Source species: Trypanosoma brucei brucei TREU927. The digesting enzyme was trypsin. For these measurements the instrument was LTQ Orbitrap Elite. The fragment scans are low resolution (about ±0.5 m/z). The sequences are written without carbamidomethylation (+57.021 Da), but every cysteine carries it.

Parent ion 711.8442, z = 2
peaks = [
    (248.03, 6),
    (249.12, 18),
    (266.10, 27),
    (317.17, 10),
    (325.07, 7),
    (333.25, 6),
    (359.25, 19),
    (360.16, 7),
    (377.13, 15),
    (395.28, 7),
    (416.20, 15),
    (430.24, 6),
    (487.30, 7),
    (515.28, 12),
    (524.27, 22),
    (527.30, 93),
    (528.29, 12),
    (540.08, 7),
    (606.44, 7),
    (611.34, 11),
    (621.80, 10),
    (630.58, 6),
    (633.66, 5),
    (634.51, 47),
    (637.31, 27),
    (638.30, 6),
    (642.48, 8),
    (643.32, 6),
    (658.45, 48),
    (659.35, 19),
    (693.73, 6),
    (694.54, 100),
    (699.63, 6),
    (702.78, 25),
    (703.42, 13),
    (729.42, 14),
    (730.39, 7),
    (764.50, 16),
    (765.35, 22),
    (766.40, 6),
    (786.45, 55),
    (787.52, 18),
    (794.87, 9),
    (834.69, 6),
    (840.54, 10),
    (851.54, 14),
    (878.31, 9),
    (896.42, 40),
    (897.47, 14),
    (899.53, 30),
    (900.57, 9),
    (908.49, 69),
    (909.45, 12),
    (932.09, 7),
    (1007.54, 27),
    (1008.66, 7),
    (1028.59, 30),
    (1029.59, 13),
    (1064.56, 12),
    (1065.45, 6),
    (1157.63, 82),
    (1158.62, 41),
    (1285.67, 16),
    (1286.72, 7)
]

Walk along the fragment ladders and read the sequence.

The neutral mass of the precursor (m/z 711.8442, 2+) is 1421.674 Da.

For the y series, read from the C-terminus and start from water plus a proton (19.018):
y? 359.25: +340.23 = a gap of unknown composition
y? 430.24: +70.99 = A
y? 527.30: +97.06 = P
y? 658.45: +131.15 = M
y? 729.42: +70.97 = A
y? 786.45: +57.03 = G
y? 899.53: +113.08 = L/I
y? 1028.59: +129.06 = E
y? 1157.63: +129.04 = E
y? 1285.67: +128.04 = K/Q
From the final y ion to the whole peptide (MH+): 137.01 = H

b series from the N-terminal end, starting value H+ (1.007):
b2 266.10: +265.09 = a gap (could be H + K/Q, in either order)
b3 395.28: +129.18 = E
b4 524.27: +128.99 = E
b5 637.31: +113.04 = L/I
b6 694.54: +57.23 = G
b7 765.35: +70.81 = A
b8 896.42: +131.07 = M
b10 1064.56: +168.14 = a gap (could be A + P, in either order)
Gap between the last b ion and the whole peptide (MH+, less water): 340.11 = a gap of unknown composition

Reading, N- to C-terminus: H(K/Q)EELGAMPA(340.23 Da) (unresolved stretches are given as masses). Any L could be I.

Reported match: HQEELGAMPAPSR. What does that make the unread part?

- PSR: calculated 340.186, observed 340.23
Total: 1421.672 Da calculated, 1421.674 Da from the precursor.

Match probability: 0.99
Fragment ions:
* 248.03 = b2-18
* 249.12 = b2-17
* 266.10 = b2
* 359.25 = y3
* 377.13 = b3-18
* 395.28 = b3
* 430.24 = y4
* 524.27 = b4
* 527.30 = y5
* 528.29 = y5 M+1
* 634.51 = y12-18^2+
* 637.31 = b5
* 638.30 = b5 M+1
* 658.45 = y6
* 659.35 = y6 M+1
* 694.54 = b6
* 702.78 = parent-18^2+
* 729.42 = y7
* 730.39 = y7 M+1
* 765.35 = b7
* 766.40 = b7 M+1
* 786.45 = y8
* 787.52 = y8 M+1
* 896.42 = b8
* 897.47 = b8 M+1
* 899.53 = y9
* 900.57 = y9 M+1
* 1028.59 = y10
* 1029.59 = y10 M+1
* 1064.56 = b10
* 1065.45 = b10 M+1
* 1157.63 = y11
* 1158.62 = y11 M+1
* 1285.67 = y12
* 1286.72 = y12 M+1